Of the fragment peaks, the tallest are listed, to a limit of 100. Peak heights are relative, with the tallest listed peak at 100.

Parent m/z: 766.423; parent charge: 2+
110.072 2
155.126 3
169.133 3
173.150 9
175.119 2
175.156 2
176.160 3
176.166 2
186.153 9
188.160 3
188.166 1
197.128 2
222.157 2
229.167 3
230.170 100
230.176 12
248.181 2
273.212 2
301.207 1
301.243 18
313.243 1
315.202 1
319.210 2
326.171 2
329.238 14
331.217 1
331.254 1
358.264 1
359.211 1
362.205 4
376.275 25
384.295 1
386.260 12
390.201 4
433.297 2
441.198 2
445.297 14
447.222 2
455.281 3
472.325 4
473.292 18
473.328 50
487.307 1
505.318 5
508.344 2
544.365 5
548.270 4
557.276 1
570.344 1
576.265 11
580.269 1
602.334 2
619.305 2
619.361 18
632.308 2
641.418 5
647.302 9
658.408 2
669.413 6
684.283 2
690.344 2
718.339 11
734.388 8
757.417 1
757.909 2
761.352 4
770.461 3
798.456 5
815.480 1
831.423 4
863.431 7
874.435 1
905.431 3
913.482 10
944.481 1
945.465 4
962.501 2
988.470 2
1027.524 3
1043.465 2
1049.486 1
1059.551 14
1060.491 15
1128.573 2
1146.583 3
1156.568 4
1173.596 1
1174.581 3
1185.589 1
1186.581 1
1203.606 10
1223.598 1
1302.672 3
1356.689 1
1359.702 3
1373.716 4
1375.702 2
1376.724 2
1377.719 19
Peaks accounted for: intact tag at 230.170, a1 at 301.243, PVE internal at 326.171, b1 at 329.238, a2 at 358.264, y1 at 376.275, b2 at 386.260, PVED internal at 441.198, a3 at 445.297, b3-H2O at 455.281, b3 at 473.292, y2-H2O at 487.307, y2 at 505.318, b4 at 570.344, y3-NH3 at 602.334, y3 at 619.361, a5 at 641.418, b5 at 669.413, PVEDNE internal at 684.283, y4 at 734.388, precursor-H2O²⁺ at 757.417, precursor-NH3²⁺ at 757.909, a6 at 770.461, b6 at 798.456, y5 at 863.431, b7 at 913.482, y6-H2O at 944.481, y6-NH3 at 945.465, y6 at 962.501, b8 at 1027.524, y7 at 1059.551, y8-H2O at 1128.573, y8 at 1146.583, b9 at 1156.568, y9-H2O at 1185.589, y9-NH3 at 1186.581, y9 at 1203.606
Best hit: [+229.1629]-VGSPVEDNEK[+229.1629]
Reliability: 99%
Formula: C60[13C]8H112N14[15N]2O23
Monoisotopic mass: 1530.8295 Da
Share of listed intensity explained: 56%
Protein's organism: Homo sapiens
Order not fixed by the main ion series: none

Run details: In terms of species, the sample is from Homo sapiens. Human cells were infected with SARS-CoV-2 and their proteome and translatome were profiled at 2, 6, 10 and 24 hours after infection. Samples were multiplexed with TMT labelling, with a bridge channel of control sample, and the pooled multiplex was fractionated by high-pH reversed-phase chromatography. Protein cleavage by trypsin. MS instrument: Q Exactive HF | fragmentation: HCD.